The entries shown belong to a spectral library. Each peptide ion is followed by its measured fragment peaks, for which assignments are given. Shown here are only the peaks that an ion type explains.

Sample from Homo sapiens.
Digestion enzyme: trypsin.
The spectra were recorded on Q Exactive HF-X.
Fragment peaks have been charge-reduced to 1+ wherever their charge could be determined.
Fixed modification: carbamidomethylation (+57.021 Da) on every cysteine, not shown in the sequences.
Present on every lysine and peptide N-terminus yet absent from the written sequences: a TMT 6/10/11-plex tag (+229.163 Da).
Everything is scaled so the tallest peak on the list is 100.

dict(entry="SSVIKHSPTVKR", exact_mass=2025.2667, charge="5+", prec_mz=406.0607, mz_values=np.array([1523.982, 1410.897, 1392.886, 1053.639, 1035.628, 973.647, 945.652, 916.579, 829.547, 732.494, 616.386, 515.351, 503.304, 475.309, 404.235, 402.860, 402.659, 386.225, 317.203, 230.171, 175.119, 110.071]), intensity_values=np.array([9, 21, 8, 12, 12, 100, 30, 34, 74, 17, 6, 6, 39, 13, 29, 5, 6, 5, 5, 100, 22, 82]), annotation=["y9", "y8", "y8-18", "y7", "y7-18", "b5", "a5", "y6", "y5", "y4", "b4", "y2-17", "b3", "a3", "b2", "parent-17^5 isotope", "parent-17^5", "b2-18", "b1", "cleaved tag", "y1", "immonium H"])
Match probability: 0.99

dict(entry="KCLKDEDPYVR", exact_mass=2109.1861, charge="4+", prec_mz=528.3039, mz_values=np.array([2110.197, 1837.021, 1809.025, 1673.954, 1576.901, 1558.889, 1461.875, 1332.831, 832.550, 778.376, 747.461, 719.465, 587.429, 559.435, 534.305, 517.278, 360.193, 261.125, 257.162, 233.129, 230.171, 175.119, 158.093, 136.076]), intensity_values=np.array([35, 5, 7, 8, 94, 4, 10, 24, 4, 3, 4, 3, 4, 6, 100, 6, 3, 11, 4, 6, 24, 30, 6, 5]), annotation=["parent", "b9", "a9", "b8", "b7", "b7-18", "b6", "b5", "a3", "y6", "b2", "a2", "b1", "a1", "y4", "y4-17", "int. PYV", "int. PY", "y2-17", "int. PY-28", "cleaved tag", "y1", "y1-17", "immonium Y"])
Match probability: 0.99